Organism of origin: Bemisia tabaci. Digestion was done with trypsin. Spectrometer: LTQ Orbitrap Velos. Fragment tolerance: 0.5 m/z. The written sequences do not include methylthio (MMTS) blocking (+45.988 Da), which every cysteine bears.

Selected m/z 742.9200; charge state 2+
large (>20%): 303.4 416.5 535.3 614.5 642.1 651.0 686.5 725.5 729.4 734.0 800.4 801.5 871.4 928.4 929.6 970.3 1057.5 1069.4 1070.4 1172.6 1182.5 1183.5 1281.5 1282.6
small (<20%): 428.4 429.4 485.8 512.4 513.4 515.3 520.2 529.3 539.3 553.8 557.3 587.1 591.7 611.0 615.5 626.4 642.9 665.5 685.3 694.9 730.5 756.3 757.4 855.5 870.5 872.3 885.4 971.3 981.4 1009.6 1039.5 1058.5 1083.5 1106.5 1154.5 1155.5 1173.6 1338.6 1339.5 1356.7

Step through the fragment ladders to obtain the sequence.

The neutral mass calculated from the precursor m/z 742.9200 and charge 2+ is 1483.825 Da.

y ions, from the C-terminus, starting at water plus a proton (19.018):
y ion 416.5: +397.5 = an unresolved gap
y ion 515.3: +98.8 = V
y ion 614.5: +99.2 = V
y ion 729.4: +114.9 = D
y ion 800.4: +71.0 = A
y ion 928.4: +128.0 = K/Q
y ion 1057.5: +129.1 = E
y ion 1172.6: +115.1 = D
Gap from the last y ion to MH+: 312.2 = a mass that would fit C(+45.99) + Y, or R + R

Here is the b series, read from the N-terminus and starting from a proton (1.007):
b ion 428.4: +427.4 = an unresolved gap
b ion 557.3: +128.9 = E
b ion 685.3: +128.0 = K/Q
b ion 756.3: +71.0 = A
b ion 871.4: +115.1 = D
b ion 970.3: +98.9 = V
b ion 1069.4: +99.1 = V
b ion 1182.5: +113.1 = L/I
b ion 1281.5: +99.0 = V
b ion 1338.6: +57.1 = G
Subtract the last b ion from the whole peptide (MH+, less water): 128.2 = K/Q

So far the sequence reads [312.2]DE(K/Q)ADVVLVG(K/Q), with masses in place of the unread parts. Mass does not tell L from I, so L stands for either.

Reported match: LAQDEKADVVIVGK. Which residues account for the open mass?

312.2: LAQ, 312.180 by calculation
Whole peptide: calculated 1483.825 Da, measured 1483.825.

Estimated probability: 99%
Fragment ions: 416.5 (y4) | 428.4 (b4) | 485.8 (b9^2) | 515.3 (y5) | 520.2 (y10-H2O^2) | 529.3 (y10^2 or a5) | 535.3 (b10^2) | 539.3 (b5-H2O) | 557.3 (b5) | 587.1 (y11^2) | 614.5 (y6) | 615.5 (y6 iso1) | 651.0 (y12^2) | 685.3 (b6) | 686.5 (y13^2) | 729.4 (y7) | 730.5 (y7 iso1) | 734.0 (precursor-H2O^2) | 756.3 (b7) | 757.4 (b7 iso1) | 800.4 (y8) | 801.5 (y8 iso1) | 871.4 (b8) | 872.3 (b8 iso1) | 928.4 (y9) | 929.6 (y9 iso1) | 970.3 (b9) | 971.3 (b9 iso1) | 1039.5 (y10-H2O) | 1057.5 (y10) | 1058.5 (y10 iso1) | 1069.4 (b10) | 1070.4 (b10 iso1) | 1154.5 (y11-H2O or a11) | 1172.6 (y11) | 1173.6 (y11 iso1) | 1182.5 (b11) | 1183.5 (b11 iso1) | 1281.5 (b12) | 1282.6 (b12 iso1) | 1338.6 (b13) | 1339.5 (b13 iso1)